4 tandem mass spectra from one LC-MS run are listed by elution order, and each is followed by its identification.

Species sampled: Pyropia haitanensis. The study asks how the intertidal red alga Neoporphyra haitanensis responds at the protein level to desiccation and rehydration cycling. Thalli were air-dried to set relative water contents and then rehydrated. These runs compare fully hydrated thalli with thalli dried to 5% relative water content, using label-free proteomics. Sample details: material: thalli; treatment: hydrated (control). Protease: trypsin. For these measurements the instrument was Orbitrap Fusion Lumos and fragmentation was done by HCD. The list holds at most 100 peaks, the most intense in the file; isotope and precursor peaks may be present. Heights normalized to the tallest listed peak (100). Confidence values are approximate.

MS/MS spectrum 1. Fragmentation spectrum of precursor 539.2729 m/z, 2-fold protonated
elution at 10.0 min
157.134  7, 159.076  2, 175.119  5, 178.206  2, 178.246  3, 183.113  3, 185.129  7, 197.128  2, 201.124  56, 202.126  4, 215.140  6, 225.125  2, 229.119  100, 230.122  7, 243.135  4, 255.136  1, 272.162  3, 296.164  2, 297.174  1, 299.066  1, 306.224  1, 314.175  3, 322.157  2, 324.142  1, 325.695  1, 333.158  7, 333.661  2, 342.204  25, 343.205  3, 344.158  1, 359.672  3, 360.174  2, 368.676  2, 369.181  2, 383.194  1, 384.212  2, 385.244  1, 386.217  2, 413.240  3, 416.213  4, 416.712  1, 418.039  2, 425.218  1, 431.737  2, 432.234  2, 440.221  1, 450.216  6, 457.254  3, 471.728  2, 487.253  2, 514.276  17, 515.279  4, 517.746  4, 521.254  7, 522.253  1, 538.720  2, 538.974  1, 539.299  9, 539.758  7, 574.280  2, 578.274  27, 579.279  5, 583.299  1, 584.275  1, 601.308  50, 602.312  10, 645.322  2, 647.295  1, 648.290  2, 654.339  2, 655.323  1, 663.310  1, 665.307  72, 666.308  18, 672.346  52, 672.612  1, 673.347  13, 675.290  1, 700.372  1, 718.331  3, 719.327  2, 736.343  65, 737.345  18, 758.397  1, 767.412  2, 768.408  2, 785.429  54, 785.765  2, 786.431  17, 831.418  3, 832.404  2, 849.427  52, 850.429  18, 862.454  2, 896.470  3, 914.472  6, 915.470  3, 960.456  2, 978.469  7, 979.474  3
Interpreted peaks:
| m/z | ion |
|---|---|
| 157.134 | internal LA-CO |
| 159.076 | internal AS |
| 175.119 | y1+ |
| 185.129 | internal LA |
| 201.124 | a2+ |
| 202.126 | a2+ isotope |
| 215.140 | internal EL-CO |
| 225.125 | internal EL-H2O |
| 229.119 | b2+ |
| 230.122 | b2+ isotope |
| 243.135 | internal EL |
| 272.162 | internal LAS |
| 296.164 | internal ELA-H2O |
| 314.175 | internal ELA |
| 322.157 | y2+ |
| 333.158 | y6++ |
| 333.661 | y6++ isotope |
| 342.204 | b3+ |
| 343.205 | b3+ isotope |
| 344.158 | internal SGAQ |
| 359.672 | y7-H2O++ |
| 360.174 | y7-H2O++ isotope |
| 368.676 | y7++ |
| 385.244 | a4+ |
| 386.217 | y3-CH4SO+ |
| 413.240 | b4+ |
| 416.213 | y8-H2O++ |
| 416.712 | y8-H2O++ isotope |
| 425.218 | y8++ |
| 450.216 | y3+ |
| 457.254 | y4-CH4SO+ |
| 514.276 | y5-CH4SO+ |
| 515.279 | y5-CH4SO+ isotope |
| 521.254 | y4+ |
| 522.253 | y4+ isotope |
| 578.274 | y5+ |
| 579.279 | y5+ isotope |
| 601.308 | y6-CH4SO+ |
| 602.312 | y6-CH4SO+ isotope |
| 647.295 | y6-H2O+ |
| 665.307 | y6+ |
| 666.308 | y6+ isotope |
| 672.346 | y7-CH4SO+ |
| 673.347 | y7-CH4SO+ isotope |
| 718.331 | y7-H2O+ |
| 736.343 | y7+ |
| 737.345 | y7+ isotope |
| 785.429 | y8-CH4SO+ |
| 786.431 | y8-CH4SO+ isotope |
| 831.418 | y8-H2O+ |
| 832.404 | y8-NH3+ |
| 849.427 | y8+ |
| 850.429 | y8+ isotope |
| 914.472 | y9-CH4SO+ |
| 915.470 | y9-CH4SO+ isotope |
| 960.456 | y9-H2O+ |
| 978.469 | y9+ |
| 979.474 | y9+ isotope |
Match: VELASGAQM(ox)R
Match probability: 99%
Molecular formula: C43H76N14O16S; Theoretical neutral mass: 1076.5284 Da; Intensity explained: 90%; Cleavages seen: 9 of 9

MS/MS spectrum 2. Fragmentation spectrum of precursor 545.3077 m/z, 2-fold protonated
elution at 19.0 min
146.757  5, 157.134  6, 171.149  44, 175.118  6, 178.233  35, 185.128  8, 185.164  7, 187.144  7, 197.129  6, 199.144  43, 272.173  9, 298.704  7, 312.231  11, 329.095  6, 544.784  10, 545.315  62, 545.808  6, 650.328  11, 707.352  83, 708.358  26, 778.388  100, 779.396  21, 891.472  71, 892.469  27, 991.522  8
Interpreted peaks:
| m/z | ion |
|---|---|
| 157.134 | internal IA-CO |
| 171.149 | a2+ |
| 175.118 | y1+ |
| 185.128 | internal IA |
| 199.144 | b2+ |
| 272.173 | y2+ |
| 312.231 | b3+ |
| 650.328 | y6+ |
| 707.352 | y7+ |
| 708.358 | y7+ isotope |
| 778.388 | y8+ |
| 779.396 | y8+ isotope |
| 891.472 | y9+ |
| 892.469 | y9+ isotope |
Match: VVIAGGSAYPR
Match probability: 99%
Molecular formula: C49H80N14O14; Theoretical neutral mass: 1088.5978 Da; Intensity explained: 75%; Cleavages seen: 6 of 10

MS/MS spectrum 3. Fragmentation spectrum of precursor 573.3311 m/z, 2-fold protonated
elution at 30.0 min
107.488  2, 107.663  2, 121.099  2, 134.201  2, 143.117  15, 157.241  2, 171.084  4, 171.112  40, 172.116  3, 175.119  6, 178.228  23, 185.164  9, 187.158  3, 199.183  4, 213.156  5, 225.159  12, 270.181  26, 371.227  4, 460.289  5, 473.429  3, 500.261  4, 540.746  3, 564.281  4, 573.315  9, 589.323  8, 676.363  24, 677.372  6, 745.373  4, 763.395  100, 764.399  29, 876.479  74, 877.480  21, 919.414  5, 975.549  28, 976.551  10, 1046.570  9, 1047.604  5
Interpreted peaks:
| m/z | ion |
|---|---|
| 143.117 | a2+ |
| 171.112 | b2+ |
| 172.116 | b2+ isotope |
| 175.119 | y1+ |
| 270.181 | b3+ |
| 371.227 | internal AVLS |
| 460.289 | y4+ |
| 589.323 | y5+ |
| 676.363 | y6+ |
| 677.372 | y6+ isotope |
| 763.395 | y7+ |
| 764.399 | y7+ isotope |
| 876.479 | y8+ |
| 877.480 | y8+ isotope |
| 975.549 | y9+ |
| 976.551 | y9+ isotope |
Match: VAVLSSEITAR
Match probability: 99%
Molecular formula: C49H88N14O17; Theoretical neutral mass: 1144.6452 Da; Intensity explained: 77%; Cleavages seen: 7 of 10

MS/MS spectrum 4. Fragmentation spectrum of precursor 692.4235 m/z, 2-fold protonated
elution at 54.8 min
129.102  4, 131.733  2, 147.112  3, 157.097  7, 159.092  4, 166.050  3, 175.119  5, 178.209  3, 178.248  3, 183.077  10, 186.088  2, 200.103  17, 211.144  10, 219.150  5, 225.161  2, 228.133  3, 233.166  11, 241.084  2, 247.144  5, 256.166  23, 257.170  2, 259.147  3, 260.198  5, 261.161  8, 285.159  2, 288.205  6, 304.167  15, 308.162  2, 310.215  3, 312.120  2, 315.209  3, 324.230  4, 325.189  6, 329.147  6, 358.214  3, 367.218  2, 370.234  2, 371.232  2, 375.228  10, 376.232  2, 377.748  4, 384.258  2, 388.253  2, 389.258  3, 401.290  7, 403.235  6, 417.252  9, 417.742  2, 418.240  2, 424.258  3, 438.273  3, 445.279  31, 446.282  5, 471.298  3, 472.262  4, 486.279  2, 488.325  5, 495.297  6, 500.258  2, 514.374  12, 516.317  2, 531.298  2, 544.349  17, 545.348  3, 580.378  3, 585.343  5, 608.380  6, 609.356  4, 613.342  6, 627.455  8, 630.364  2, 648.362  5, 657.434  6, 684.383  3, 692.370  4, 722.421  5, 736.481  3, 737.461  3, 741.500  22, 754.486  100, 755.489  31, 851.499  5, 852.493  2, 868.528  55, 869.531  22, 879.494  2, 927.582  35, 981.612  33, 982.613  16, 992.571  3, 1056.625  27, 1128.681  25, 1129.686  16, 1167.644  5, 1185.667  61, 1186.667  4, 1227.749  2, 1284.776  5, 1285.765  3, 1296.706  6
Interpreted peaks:
| m/z | ion |
|---|---|
| 129.102 | a2+ |
| 147.112 | y1+ |
| 157.097 | b2+ |
| 186.088 | internal GQ |
| 211.144 | internal PL |
| 219.150 | internal VF-CO |
| 228.133 | internal LN |
| 233.166 | internal FL-CO |
| 247.144 | internal VF |
| 256.166 | b3+ |
| 257.170 | b3+ isotope |
| 260.198 | y2+ |
| 261.161 | internal FL |
| 285.159 | internal VGQ |
| 304.167 | internal GVF |
| 310.215 | internal PLV |
| 325.189 | internal LNP |
| 371.232 | y3-NH3+ |
| 377.748 | y7++ |
| 388.253 | y3+ |
| 403.235 | b4+ |
| 417.252 | internal GVFL |
| 424.258 | internal NPLV |
| 438.273 | internal LNPL |
| 445.279 | y4+ |
| 446.282 | y4+ isotope |
| 488.325 | a5+ |
| 495.297 | internal PLVGQ |
| 516.317 | b5+ |
| 544.349 | y5+ |
| 545.348 | y5+ isotope |
| 608.380 | internal PLVGQL |
| 613.342 | b6-NH3+ |
| 630.364 | b6+ |
| 657.434 | y6+ |
| 737.461 | y7-NH3+ |
| 754.486 | y7+ |
| 755.489 | y7+ isotope |
| 851.499 | y8-NH3+ |
| 868.528 | y8+ |
| 869.531 | y8+ isotope |
| 981.612 | y9+ |
| 982.613 | y9+ isotope |
| 1128.681 | y10+ |
| 1129.686 | y10+ isotope |
| 1227.749 | y11+ |
| 1284.776 | y12+ |
Match: VGVFLNPLVGQLK
Match probability: 99%
Molecular formula: C66H110N16O16; Theoretical neutral mass: 1382.8286 Da; Intensity explained: 61%; Cleavages seen: 12 of 12
Probably mixed in: AQEEWNILILR/2 at m/z 692.88, with y1+ 175.119, b2+ 200.103, y2+ 288.205, b3+ 329.147, y3+ 401.290, y4+ 514.374, y5+ 627.455, y6+ 741.500, y7+ 927.582, y8+ 1056.625, y9+ 1185.667